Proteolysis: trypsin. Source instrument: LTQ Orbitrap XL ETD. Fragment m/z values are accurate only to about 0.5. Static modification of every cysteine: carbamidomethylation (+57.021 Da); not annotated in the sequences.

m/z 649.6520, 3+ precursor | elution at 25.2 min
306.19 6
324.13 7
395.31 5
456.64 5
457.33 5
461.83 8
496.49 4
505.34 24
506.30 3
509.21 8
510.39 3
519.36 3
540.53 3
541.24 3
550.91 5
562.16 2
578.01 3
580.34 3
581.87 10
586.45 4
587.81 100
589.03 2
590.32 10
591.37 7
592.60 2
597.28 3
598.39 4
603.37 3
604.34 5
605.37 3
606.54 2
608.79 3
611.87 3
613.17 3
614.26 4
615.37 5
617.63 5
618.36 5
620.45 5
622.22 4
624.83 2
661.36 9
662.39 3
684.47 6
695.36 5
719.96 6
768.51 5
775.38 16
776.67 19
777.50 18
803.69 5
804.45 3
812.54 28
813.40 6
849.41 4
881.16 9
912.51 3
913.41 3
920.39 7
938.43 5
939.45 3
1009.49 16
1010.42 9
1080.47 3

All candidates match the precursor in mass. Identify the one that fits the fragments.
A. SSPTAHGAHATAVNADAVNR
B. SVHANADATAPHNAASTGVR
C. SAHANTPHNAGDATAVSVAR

Option: B; peptide: SVHANADATAPHNAASTGVR.

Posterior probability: 99%
Matched peaks: 519.36 y5, 590.32 y6, 661.36 y7, 775.38 y8, 912.51 y9, 1009.49 y10, 505.34 y10^2, 1080.47 y11, 684.47 y14^2, 719.96 y15^2, 776.67 y16^2, 812.54 y17^2, 881.16 y18^2, 587.81 y18^3, 324.13 b3, 395.31 b4, 509.21 b5, 580.34 b6, 695.36 b7, 938.43 b10, 849.41 b9-18, 920.39 b10-18, 510.39 b5+i, 662.39 y7+i, 939.45 b10+i, 1010.42 y10+i